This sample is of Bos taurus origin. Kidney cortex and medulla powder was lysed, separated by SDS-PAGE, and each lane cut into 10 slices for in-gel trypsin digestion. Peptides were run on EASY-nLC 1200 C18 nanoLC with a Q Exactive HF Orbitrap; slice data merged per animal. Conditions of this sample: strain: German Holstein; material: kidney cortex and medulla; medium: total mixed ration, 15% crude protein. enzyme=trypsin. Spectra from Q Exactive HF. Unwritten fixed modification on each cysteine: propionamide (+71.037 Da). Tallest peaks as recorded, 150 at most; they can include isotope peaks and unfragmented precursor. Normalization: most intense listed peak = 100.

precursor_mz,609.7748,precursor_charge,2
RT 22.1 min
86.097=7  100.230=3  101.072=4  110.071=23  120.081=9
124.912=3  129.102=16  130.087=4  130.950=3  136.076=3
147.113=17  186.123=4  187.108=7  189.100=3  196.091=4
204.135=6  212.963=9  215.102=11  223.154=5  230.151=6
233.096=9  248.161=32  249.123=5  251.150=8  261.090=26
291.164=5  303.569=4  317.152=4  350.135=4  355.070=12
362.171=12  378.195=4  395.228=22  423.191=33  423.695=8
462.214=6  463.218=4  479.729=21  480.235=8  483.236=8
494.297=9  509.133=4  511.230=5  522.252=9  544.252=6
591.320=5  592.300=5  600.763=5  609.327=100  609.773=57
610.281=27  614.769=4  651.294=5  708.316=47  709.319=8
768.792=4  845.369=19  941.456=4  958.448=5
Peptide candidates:
1. MELHGEGSSSGK (99%)
Modified residues: none; Calculated mass: 1217.5347 Da; Mass error: +0.3 ppm; Matched intensity: 55%; Bonds covered: 10 of 11; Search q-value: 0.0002; Protein's organism: Bos taurus; Precursor neutral mass: 1217.535 Da; Peptide ends: one end was not made by the enzyme
Assignments:
- 147.11: y(1)+
- 204.14: y(2)+
- 291.16: y(3)+
- 378.20: y(4)+
- 522.25: y(6)+
- 651.29: y(7)+
- 708.32: y(8)+
- 845.37: y(9)+
- 423.19: y(9)++
- 958.45: y(10)+
- 479.73: y(10)++
- 544.25: y(11)++
- 261.09: b(2)+
- 511.23: b(4)+
- 129.10: y(1)-H2O+
- 130.09: y(1)-NH3+
- 186.12: y(2)-H2O+
- 187.11: y(2)-NH3+
- 317.15: y(7)-H2O++
- 233.10: a(2)+
- 483.24: a(4)+
- 600.76: parent-H2O++
- 609.77: parent++
- 223.15: int LH-CO
- 251.15: int LH
- 86.10: imm L/I
- 110.07: imm H
- 423.70: y(9)++ iso1
- 480.24: y(10)++ iso1
- 709.32: y(8)+ iso1